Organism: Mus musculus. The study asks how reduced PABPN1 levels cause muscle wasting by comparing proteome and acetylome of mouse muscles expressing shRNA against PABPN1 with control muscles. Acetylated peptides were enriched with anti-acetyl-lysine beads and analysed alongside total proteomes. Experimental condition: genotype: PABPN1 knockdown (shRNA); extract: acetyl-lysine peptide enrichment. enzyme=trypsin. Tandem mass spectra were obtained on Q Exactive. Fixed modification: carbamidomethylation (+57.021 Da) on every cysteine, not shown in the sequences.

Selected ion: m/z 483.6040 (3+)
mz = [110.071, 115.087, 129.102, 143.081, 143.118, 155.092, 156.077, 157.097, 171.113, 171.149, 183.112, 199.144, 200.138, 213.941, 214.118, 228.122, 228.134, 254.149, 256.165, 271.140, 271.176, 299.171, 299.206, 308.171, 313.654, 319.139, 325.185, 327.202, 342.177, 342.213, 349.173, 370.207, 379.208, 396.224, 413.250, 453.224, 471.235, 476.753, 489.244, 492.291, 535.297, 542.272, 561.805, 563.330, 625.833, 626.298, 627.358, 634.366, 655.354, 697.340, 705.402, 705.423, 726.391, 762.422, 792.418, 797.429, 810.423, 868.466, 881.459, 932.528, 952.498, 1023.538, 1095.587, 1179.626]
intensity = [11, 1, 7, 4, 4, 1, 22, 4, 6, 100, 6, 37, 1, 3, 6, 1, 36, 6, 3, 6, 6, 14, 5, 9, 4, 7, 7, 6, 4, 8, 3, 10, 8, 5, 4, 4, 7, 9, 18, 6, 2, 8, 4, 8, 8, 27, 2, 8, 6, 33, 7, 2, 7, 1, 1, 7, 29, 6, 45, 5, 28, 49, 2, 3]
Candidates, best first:
#1 VVAGVAAALAHK(ac)YH (99%)
Modified residues: acetylation on K12
Theoretical neutral mass: 1447.7936 Da
Share of listed intensity explained: 81%
Neutral mass: 1447.790 Da
Order not fixed by the main ion series: none
Peak assignments:
156.077 → y1
319.139 → y2
489.244 → y3
626.298 → y4
313.654 → y4(2+)
697.340 → y5
349.173 → y5(2+)
810.423 → y6
881.459 → y7
952.498 → y8
476.753 → y8(2+)
1023.538 → y9
561.805 → y10(2+)
1179.626 → y11
625.833 → y12(2+)
199.144 → b2
327.202 → b4
471.235 → y3-H2O
171.149 → a2
299.206 → a4
115.087 → int AA-CO
129.102 → int GV-CO
143.081 → int AA
157.097 → int GV
171.113 → int VA
214.118 → int AAA
228.134 → int VAG
256.165 → int AAL
299.171 → int AGVA
308.171 → int HK(ac)
379.208 → int AHK(ac)
492.291 → int LAHK(ac)
542.272 → int AHK(ac)Y
110.071 → imm H
143.118 → imm K(ac)